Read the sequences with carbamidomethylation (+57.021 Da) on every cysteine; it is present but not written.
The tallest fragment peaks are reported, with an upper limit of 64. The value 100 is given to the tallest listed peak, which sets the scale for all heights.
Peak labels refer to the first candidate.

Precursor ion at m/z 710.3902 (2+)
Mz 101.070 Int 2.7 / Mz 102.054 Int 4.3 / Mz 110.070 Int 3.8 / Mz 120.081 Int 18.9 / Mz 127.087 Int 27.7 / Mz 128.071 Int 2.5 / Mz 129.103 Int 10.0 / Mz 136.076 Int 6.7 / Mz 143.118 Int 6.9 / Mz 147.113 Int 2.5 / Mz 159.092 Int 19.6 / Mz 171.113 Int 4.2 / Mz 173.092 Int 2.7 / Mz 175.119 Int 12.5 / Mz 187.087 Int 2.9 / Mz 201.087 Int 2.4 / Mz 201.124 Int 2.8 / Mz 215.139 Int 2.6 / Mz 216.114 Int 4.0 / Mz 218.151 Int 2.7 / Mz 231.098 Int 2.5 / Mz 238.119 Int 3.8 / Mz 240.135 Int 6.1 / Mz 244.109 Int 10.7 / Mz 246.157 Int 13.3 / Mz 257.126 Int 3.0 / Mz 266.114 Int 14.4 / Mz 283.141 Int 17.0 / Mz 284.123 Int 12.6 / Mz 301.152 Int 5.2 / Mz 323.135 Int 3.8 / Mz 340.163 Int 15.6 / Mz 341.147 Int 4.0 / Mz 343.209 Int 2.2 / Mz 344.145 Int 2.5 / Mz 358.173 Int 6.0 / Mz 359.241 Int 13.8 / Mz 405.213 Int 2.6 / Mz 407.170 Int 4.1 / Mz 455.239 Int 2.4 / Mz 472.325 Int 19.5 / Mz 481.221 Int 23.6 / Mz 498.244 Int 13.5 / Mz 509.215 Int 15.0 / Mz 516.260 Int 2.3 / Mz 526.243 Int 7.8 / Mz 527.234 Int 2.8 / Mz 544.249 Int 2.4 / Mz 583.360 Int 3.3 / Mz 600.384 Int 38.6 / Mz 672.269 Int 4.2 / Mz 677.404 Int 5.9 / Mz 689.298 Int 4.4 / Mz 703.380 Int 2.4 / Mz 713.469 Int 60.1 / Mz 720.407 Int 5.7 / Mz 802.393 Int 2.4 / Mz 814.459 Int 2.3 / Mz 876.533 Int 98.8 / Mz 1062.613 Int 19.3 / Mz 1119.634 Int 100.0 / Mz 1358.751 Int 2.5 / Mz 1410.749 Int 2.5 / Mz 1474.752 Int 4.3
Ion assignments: 101.070: imm Q; 102.054: a(1)+; 136.076: imm Y; 159.092: imm W; 175.119: y(1)+; 216.114: int GW-CO; 244.109: int GW; 246.157: y(2)+; 283.141: b(2)-H2O+; 284.123: b(2)-NH3+; 301.152: b(2)+; 340.163: b(3)-H2O+; 341.147: b(3)-NH3+; 358.173: b(3)+; 359.241: y(3)+; 405.213: int YLQ; 407.170: int GWY; 472.325: y(4)+; 516.260: a(4)+; 526.243: b(4)-H2O+; 544.249: b(4)+; 583.360: y(5)-NH3+; 600.384: y(5)+; 713.469: y(6)+; 802.393: b(6)-H2O+; 876.533: y(7)+; 1062.613: y(8)+; 1119.634: y(9)+
Ranked matches:
1) EK[Carbamyl]GWYLQLLAR, 90%
Elemental formula: C66H102N18O17
Share of listed intensity explained: 70%
Cleavages seen: 9 of 10
Measured neutral mass: 1418.766 Da
Stretches of unproven order: E1-K2

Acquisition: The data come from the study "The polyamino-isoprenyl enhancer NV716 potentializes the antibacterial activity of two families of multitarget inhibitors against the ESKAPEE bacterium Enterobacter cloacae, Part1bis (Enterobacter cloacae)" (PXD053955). Species: Enterobacter cloacae. Sample details: strain: ATCC 23355; material: cell lysate; extract: streptavidin enrichment of click-labelled proteins. Proteolytic enzyme: trypsin. Tandem mass spectra were obtained on Q Exactive Plus. Note that fragments of known charge are reported as if singly charged.